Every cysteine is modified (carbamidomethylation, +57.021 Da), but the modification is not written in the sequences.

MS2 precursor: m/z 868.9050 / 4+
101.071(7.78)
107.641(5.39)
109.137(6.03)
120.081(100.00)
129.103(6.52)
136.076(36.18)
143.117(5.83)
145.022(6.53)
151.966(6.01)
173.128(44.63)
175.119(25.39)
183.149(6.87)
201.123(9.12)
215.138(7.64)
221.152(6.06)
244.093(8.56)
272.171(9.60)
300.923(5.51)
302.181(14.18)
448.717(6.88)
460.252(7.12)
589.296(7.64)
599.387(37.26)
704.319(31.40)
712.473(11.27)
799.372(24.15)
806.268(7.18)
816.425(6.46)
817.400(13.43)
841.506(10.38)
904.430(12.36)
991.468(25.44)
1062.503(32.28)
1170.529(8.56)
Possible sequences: {"NTGHLEFPLSSYVM(ox)AGSADNGFVASSIDESTPR": "90%"}
Modifications: oxidation on M14; Bonds covered: 11 of 32; Taxon: Phaeodactylum tricornutum; Order taken from the database: N1-F7, L9-V23, S30-T31
Peak labels: 120.081 = imm F, 136.076 = imm Y, 173.128 = internal LS-CO, 175.119 = y(1), 201.123 = internal LS, 272.171 = y(2), 448.717 = b(8)²⁺, 460.252 = y(4), 589.296 = y(5), 704.319 = y(6), 799.372 = b(7), 817.400 = y(7), 904.430 = y(8), 991.468 = y(9), 1062.503 = y(10)

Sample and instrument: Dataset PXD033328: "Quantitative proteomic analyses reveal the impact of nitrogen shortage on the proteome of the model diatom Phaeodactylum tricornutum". This one is from Phaeodactylum tricornutum. The sample: strain: Pt1 CCMP2561; material: cells; time: 7 days. Digestion was done with trypsin. Mass spectrometer Q Exactive HF, fragmentation HCD.